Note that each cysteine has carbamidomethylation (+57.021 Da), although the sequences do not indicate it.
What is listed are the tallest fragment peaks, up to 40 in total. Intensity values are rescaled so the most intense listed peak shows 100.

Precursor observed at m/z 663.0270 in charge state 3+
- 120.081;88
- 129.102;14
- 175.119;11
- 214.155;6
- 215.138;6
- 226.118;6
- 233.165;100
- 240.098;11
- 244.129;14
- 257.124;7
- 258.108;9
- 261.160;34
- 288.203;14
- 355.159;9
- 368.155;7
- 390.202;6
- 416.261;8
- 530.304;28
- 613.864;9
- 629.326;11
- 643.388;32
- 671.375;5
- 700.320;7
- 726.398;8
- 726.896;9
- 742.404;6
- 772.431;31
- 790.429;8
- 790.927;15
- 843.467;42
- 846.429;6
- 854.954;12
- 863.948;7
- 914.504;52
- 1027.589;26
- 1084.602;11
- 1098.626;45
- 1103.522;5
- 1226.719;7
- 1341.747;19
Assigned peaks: y1 (175.119), y2 (288.203), y3 (416.261), y4 (530.304), y5 (643.388), y6 (772.431), y7 (843.467), y8 (914.504), y9 (1027.589), y10 (1098.626), y11 (1226.719), y11(2+) (613.864), y12 (1341.747), y12(2+) (671.375), b2 (261.160), b3 (390.202), y13-H2O(2+) (726.398), y13-NH3(2+) (726.896), y14-H2O(2+) (790.429), y14-NH3(2+) (790.927), y15-H2O(2+) (854.954), a2 (233.165), int. EQ-H2O (240.098), int. N(+0.98)K (244.129), int. QQ (257.124), int. EQ (258.108), Imm-F (120.081)
Likeliest peptide: FLEQQN(+0.98)KALAAELNQLR (98%)
Elemental formula: C87H143N25O28
Matched intensity: 87%
Bond coverage: 14 of 16
Source protein: Glial fibrillary acidic protein (GFAP, P14136)
Taxon: Homo sapiens
Residues the ladder does not order: F1-L2

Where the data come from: The sample was obtained from Homo sapiens. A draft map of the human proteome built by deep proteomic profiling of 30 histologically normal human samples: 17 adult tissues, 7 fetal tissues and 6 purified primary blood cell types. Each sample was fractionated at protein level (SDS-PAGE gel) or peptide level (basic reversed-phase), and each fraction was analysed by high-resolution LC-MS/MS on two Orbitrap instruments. The sample: clinical group: histologically normal; time: adult; material: spinal cord; extract: basic reversed-phase peptide fractionation; method: basic reversed-phase fractionation, LTQ Orbitrap Elite; fraction: 14. The digest was prepared with trypsin. The technique used to fragment the peptides was HCD.